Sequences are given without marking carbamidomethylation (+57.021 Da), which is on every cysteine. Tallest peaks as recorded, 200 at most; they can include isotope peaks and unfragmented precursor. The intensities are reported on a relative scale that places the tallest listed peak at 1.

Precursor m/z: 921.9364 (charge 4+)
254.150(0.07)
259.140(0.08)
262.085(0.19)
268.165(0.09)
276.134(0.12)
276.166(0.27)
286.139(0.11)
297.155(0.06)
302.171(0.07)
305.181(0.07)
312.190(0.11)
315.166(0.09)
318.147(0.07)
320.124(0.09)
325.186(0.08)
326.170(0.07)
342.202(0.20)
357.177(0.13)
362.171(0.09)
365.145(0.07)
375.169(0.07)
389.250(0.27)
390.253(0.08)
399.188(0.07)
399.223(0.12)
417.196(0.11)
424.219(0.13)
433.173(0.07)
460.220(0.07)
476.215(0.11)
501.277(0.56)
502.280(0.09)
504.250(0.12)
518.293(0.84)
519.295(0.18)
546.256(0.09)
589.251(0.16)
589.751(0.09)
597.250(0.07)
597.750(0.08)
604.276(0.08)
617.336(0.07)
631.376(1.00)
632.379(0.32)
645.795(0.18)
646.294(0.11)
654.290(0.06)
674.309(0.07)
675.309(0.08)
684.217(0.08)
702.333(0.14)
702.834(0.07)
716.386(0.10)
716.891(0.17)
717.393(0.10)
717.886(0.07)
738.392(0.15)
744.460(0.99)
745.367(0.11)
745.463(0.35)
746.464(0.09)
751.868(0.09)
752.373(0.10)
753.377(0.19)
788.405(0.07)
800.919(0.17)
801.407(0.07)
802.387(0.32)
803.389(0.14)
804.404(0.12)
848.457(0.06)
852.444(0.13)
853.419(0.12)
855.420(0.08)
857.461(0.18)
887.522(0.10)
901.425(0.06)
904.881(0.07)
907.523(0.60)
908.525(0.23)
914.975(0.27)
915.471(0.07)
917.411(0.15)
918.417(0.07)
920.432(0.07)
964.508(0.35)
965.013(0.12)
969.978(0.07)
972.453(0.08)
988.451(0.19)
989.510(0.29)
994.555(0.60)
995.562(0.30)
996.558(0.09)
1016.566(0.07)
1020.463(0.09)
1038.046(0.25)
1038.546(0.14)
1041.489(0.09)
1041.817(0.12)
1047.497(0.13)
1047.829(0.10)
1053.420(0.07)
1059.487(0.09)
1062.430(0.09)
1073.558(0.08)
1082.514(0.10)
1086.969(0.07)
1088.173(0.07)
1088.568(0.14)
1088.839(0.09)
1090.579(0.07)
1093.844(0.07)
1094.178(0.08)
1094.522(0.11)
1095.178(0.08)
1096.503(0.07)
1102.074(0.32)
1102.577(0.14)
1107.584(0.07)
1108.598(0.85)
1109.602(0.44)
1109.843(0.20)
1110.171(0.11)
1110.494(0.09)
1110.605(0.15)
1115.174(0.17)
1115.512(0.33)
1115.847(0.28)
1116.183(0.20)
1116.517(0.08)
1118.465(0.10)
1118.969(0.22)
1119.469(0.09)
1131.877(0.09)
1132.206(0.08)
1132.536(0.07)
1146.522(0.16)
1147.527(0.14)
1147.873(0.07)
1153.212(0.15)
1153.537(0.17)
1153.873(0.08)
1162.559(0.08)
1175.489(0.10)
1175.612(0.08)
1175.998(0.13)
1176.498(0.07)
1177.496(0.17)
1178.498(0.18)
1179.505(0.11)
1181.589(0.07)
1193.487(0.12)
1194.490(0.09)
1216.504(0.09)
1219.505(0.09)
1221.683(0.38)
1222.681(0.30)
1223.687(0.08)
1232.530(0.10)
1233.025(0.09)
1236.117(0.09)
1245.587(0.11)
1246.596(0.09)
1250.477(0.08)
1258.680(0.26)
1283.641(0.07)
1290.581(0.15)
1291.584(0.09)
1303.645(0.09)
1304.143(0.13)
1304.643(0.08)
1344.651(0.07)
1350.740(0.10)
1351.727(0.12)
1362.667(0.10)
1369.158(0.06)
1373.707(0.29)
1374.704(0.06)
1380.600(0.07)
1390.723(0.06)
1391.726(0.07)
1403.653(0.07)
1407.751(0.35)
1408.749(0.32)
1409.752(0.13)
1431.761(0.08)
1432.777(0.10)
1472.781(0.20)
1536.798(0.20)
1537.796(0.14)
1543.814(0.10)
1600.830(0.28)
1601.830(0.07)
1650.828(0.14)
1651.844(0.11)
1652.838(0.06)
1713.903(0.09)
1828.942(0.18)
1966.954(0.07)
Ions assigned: 259.140 = y2-NH3, 276.166 = y2, 286.139 = GDL internal, 297.155 = LNS-H2O internal, 315.166 = LNS internal, 318.147 = LGM[Oxidation] internal, 342.202 = b3, 365.145 = NSY internal, 389.250 = y3, 390.253 = y3 M+1, 399.223 = b4, 518.293 = y4, 519.295 = y4 M+1, 546.256 = b5, 631.376 = y5, 632.379 = y5 M+1, 744.460 = y6, 745.463 = y6 M+1, 746.464 = y6 M+2, 753.377 = y13-NH3²⁺, 907.523 = y7, 908.525 = y7 M+1, 994.555 = y8, 995.562 = y8 M+1, 996.558 = y8 M+2, 1090.579 = y9-H2O, 1108.598 = y9, 1109.602 = y9 M+1, 1115.174 = y28³⁺, 1115.512 = y28³⁺ M+1, 1115.847 = y28³⁺ M+2, 1116.183 = y28³⁺ M+3, 1221.683 = y10, 1222.681 = y10 M+1, 1223.687 = y10 M+2, 1232.530 = b21²⁺, 1233.025 = b21²⁺ M+1, 1380.600 = b24-H2O²⁺
Proposed sequence: DLLGM[Oxidation]TADEMHEVFKEWNEGDLNSYLIEITR [likely]; else DLLGMTADEM[Oxidation]HEVFKEWNEGDLNSYLIEITR [long shot]
The doubt is over which residue is modified.
Protein: 6-phosphogluconate dehydrogenase, decarboxylating (gnd, L7VV64)
Protein positions: 207-237
Protein's organism: Thermoclostridium stercorarium
Observed mass: 3683.716 Da

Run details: Conditions of this sample: organism: SEM1b microbial consortium (Ruminiclostridium thermocellum, Coprothermobacter proteolyticus, Methanothermobacter thermautotrophicus and others); material: cells from culture; medium: spruce cellulose medium; time: 18 h. The proteins had been digested by trypsin. How were the spectra acquired? On Q Exactive, using HCD.